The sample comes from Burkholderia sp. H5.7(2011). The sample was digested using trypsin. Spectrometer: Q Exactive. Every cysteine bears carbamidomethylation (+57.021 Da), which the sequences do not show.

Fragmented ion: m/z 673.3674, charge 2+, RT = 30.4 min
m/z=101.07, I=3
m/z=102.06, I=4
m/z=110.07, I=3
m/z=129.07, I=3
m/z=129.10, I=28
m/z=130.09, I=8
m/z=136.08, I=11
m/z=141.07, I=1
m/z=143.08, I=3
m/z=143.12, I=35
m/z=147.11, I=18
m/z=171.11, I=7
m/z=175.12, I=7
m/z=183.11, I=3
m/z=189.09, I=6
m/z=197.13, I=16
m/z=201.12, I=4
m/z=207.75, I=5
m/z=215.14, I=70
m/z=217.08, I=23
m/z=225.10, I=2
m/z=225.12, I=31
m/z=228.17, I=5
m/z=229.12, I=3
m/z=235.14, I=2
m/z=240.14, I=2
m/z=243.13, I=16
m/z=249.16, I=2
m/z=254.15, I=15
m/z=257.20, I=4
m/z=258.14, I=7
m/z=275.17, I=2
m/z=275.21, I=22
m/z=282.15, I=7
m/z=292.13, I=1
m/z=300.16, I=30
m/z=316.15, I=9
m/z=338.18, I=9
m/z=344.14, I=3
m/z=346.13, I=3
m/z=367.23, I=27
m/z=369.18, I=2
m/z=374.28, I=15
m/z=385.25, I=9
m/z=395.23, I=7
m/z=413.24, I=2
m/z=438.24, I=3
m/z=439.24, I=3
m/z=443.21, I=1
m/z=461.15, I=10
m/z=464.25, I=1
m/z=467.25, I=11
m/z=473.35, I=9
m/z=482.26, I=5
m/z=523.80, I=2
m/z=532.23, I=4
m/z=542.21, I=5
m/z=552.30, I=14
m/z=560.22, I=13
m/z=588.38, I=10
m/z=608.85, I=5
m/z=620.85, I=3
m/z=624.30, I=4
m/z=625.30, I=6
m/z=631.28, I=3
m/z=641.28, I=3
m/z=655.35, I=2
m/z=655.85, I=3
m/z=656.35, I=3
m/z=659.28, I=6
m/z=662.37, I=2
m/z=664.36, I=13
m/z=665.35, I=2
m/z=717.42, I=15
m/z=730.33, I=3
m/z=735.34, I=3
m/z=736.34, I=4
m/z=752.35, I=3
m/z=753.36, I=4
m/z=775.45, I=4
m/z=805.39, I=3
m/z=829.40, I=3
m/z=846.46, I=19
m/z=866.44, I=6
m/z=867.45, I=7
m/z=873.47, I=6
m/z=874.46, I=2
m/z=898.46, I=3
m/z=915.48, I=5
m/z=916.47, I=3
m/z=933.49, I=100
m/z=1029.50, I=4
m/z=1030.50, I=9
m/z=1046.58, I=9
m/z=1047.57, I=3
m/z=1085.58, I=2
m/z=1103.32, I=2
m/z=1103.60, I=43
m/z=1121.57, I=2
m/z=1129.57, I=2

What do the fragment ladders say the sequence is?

The 2+ precursor ion, m/z 673.3674, has neutral mass 1344.720 Da.

The y series is read from the C-terminus and starts from water plus a proton (19.018):
y1 147.11: +128.09 = K
y2 275.21: +128.10 = K
y3 374.28: +99.07 = V
y4 473.35: +99.07 = V
y6 717.42: +244.07 = a gap that could be D + E, or M(+15.99) + P
y7 846.46: +129.04 = E
y8 933.49: +87.03 = S
y9 1046.58: +113.09 = L/I
y10 1103.60: +57.02 = G
Taking the last y ion from MH+ leaves 242.13 = a gap that could be E + L/I, or K + N

b series | from N-terminus | start H+ (1.007):
b2 243.13: +242.12 = a gap that could be E + L/I, or K + N
b3 300.16: +57.03 = G
b4 413.24: +113.08 = L/I

These steps get as far as <gap 242.12>GLSE<gap 244.07>VVKK, leaving the gaps open. Any L could be I.

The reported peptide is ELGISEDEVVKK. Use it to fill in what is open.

Gap 242.12 -> EL (242.127)
Gap 244.07 -> DE (244.070)
Whole peptide: calculated 1344.714 Da, measured 1344.720.

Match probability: 98%
Fragment annotation: 147.11: y1 +K, 275.21: y2 +K, 374.28: y3 +V, 473.35: y4 +V, 717.42: y6 +DE, 846.46: y7 +E, 933.49: y8 +S, 467.25: y8(2+), 1046.58: y9 +I, 523.80: y9(2+), 1103.60: y10 +G, 552.30: y10(2+), 608.85: y11(2+) +L, 243.13: b2 +EL, 300.16: b3 +G, 413.24: b4 +I, 129.10: y1-18, 130.09: y1-17, 257.20: y2-18, 915.48: y8-18, 916.47: y8-17, 1085.58: y10-18, 225.12: b2-18, 282.15: b3-18, 395.23: b4-18, 482.26: b5-18, 102.06: a1, 215.14: a2, 385.25: a4, 664.36: parent-18(2+), 143.12: int(LG-28), 171.11: int(LG), 183.11: int(IS-18), 189.09: int(SE-28), 201.12: int(IS), 217.08: int(SE), 228.17: int(VK), 229.12: int(EV), 240.14: int(GIS-18), 258.14: int(GIS), 344.14: int(DEV), 443.21: int(DEVV), 461.15: int(SEDE)